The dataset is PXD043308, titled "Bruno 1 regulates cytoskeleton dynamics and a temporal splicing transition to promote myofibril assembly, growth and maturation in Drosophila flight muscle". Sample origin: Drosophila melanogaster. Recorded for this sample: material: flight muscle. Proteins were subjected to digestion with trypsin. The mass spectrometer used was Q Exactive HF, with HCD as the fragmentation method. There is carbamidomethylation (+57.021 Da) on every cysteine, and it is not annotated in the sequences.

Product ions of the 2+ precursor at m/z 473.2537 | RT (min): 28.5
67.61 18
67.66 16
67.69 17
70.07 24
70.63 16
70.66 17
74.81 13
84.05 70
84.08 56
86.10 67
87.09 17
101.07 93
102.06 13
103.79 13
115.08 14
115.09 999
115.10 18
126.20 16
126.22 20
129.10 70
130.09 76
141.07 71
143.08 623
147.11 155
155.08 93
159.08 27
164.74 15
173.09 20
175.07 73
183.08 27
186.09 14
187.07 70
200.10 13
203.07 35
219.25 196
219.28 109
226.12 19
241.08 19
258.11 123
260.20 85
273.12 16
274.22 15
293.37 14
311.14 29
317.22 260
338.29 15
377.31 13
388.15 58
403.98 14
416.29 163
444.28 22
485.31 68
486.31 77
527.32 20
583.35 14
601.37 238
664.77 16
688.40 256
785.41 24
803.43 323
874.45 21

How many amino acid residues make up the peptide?
It contains 10 residues.

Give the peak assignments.
y1 +K 147.11
y2 +L 260.20
y3 +G 317.22
y4 +V 416.29
y6 +GQ 601.37
y7 +S 688.40
y8 +D 803.43
b2 +AA 143.08
b3 +D 258.11
y1-H2O 129.10
y1-NH3 130.09
y5-NH3 527.32
y8-H2O 785.41
a2 115.09
int(AD-CO) 159.08
int(DS-CO) 175.07
int(GQ) 186.09
int(AD) 187.07
int(DS) 203.07
int(SGQ) 273.12
int(DSGQ) 388.15
imm Q-NH3 84.05
imm K-NH3 84.08
imm L/I 86.10
imm Q 101.07

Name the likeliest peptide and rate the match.
AADSGQVGLK
Probability: 0.99